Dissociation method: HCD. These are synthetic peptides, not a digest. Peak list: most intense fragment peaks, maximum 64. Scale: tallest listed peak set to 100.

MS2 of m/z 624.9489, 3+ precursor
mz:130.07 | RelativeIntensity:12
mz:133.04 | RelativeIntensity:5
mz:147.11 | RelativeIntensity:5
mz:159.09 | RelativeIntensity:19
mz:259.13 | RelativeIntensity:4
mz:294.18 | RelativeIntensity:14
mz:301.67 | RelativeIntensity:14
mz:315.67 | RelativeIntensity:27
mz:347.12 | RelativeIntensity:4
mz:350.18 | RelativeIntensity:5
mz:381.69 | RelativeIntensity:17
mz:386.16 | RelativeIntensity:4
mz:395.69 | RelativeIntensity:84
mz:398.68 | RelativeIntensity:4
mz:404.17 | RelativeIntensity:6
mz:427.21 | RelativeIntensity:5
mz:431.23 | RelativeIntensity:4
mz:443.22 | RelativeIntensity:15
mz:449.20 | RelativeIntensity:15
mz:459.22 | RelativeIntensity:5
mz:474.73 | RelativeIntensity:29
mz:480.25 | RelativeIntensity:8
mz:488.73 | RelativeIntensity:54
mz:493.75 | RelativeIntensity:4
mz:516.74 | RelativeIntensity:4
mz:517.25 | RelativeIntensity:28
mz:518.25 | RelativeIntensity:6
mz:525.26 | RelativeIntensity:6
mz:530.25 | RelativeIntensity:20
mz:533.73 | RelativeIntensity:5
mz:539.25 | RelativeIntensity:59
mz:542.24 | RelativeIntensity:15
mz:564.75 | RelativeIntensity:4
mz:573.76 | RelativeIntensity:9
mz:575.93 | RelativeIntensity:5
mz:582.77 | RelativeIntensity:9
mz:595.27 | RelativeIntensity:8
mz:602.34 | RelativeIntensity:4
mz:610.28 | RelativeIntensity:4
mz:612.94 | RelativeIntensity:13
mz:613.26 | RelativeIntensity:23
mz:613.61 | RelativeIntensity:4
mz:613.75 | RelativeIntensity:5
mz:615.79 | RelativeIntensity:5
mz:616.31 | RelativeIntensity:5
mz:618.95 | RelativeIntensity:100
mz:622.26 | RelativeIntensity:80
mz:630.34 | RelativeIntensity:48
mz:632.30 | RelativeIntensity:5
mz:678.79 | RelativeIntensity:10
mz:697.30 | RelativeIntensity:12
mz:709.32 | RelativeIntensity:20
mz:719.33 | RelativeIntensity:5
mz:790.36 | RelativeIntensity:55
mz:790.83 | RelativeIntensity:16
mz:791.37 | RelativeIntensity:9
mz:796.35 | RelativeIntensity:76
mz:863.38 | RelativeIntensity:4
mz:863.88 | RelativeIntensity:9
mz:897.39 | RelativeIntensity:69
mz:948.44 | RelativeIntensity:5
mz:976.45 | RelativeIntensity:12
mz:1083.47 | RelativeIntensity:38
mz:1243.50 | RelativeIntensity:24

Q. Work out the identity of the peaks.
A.
  133.04 C(cam) immonium
  147.11 y1
  159.09 W immonium
  259.13 b4++
  294.18 y2
  315.67 b5++
  347.12 C[+57.0215]W internal
  386.16 b3-H2O
  395.69 b6++
  398.68 y7++
  404.17 b3
  449.20 y8++
  480.25 y4
  488.73 b7++
  517.25 b4
  530.25 b8-H2O++
  533.73 y9-NH3++
  539.25 b8++
  542.24 y9++
  573.76 b9-H2O++
  582.77 b9++
  595.27 y5
  602.34 a5
  618.95 parent-H2O+++
  622.26 y10++
  630.34 b5
  678.79 y11++
  697.30 b11++
  709.32 y6
  796.35 y7
  897.39 y8
  976.45 b7
  1083.47 y9
  1243.50 y10

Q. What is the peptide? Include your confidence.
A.
* HEHLIC[+57.0215]WTSNDGEFK | 99%

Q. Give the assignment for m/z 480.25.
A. Ion: y4. m/z: 480.25. Corresponds to the last 4 residues (GEFK), charge 1+.

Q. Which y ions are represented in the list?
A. y1, y2, y4, y5, y6, y7, y8, y9, y10 and y11.

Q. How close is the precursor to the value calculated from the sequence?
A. A theoretical m/z of 624.9493 puts the error at -0.6 ppm.

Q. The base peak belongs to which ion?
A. The ion observed at m/z 618.95 is parent-H2O+++. It represents the whole peptide after loss of water.